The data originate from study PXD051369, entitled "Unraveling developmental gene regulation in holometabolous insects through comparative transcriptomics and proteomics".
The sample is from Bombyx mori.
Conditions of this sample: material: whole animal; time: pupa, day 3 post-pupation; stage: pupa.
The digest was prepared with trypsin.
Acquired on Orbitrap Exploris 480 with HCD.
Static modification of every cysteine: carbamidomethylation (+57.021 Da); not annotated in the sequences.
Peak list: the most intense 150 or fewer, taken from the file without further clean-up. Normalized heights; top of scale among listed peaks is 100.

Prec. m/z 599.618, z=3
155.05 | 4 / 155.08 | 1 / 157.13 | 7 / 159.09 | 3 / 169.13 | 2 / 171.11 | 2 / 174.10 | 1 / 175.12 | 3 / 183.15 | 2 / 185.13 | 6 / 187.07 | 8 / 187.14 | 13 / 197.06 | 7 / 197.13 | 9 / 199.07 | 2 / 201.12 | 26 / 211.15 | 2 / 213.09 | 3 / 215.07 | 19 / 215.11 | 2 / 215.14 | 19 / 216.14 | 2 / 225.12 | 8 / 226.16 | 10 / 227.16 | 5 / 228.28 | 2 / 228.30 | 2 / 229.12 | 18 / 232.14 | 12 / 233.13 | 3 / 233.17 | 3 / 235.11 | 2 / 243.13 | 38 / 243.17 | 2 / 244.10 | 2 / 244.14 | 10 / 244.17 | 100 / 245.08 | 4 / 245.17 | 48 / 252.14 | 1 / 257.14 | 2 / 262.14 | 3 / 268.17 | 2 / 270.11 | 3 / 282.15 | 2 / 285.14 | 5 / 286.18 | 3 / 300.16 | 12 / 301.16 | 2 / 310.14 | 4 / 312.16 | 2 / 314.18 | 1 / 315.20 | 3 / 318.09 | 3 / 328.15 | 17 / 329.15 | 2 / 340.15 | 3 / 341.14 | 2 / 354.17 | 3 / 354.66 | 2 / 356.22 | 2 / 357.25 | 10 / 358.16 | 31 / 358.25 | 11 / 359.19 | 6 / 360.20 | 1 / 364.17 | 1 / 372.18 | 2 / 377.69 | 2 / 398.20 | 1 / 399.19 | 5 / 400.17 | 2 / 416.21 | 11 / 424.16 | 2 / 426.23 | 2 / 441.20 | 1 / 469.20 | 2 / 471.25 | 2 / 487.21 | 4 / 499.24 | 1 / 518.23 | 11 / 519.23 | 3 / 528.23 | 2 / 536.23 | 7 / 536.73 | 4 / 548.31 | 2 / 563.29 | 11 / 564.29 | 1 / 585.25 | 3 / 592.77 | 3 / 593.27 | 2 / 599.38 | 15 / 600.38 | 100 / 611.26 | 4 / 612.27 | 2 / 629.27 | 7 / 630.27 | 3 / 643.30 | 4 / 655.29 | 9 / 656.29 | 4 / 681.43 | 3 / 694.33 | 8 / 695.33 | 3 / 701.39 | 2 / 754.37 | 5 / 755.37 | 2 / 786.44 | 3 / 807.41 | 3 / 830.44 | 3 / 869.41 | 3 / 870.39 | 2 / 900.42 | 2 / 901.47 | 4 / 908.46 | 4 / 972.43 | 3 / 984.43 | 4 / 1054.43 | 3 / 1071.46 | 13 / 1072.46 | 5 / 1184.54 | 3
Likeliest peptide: FHDQTPYTIMFGPDK (very likely, 90%)
Mods: none
Formula: C83H117N19O24S
Monoisotopic mass: 1795.8240 Da
Intensity explained: 11%
Protein's organism: Bombyx mori
Stretches of unproven order: F1-H2, P6-Y7, D14-K15
Explained peaks: 257.14 = a2, 262.14 = y2, 282.15 = y5^2, 285.14 = b2, 354.66 = b6-H2O^2, 359.19 = y3, 360.20 = y3 iso1, 398.20 = y4-H2O, 399.19 = y4-NH3, 400.17 = b3, 416.21 = y4, 487.21 = b8-NH3^2, 528.23 = b4, 563.29 = y5, 564.29 = y5 iso1, 611.26 = b5-H2O, 612.27 = b5-H2O iso1, 629.27 = b5, 630.27 = b5 iso1, 694.33 = y6, 807.41 = y7, 908.46 = y8, 972.43 = b8-H2O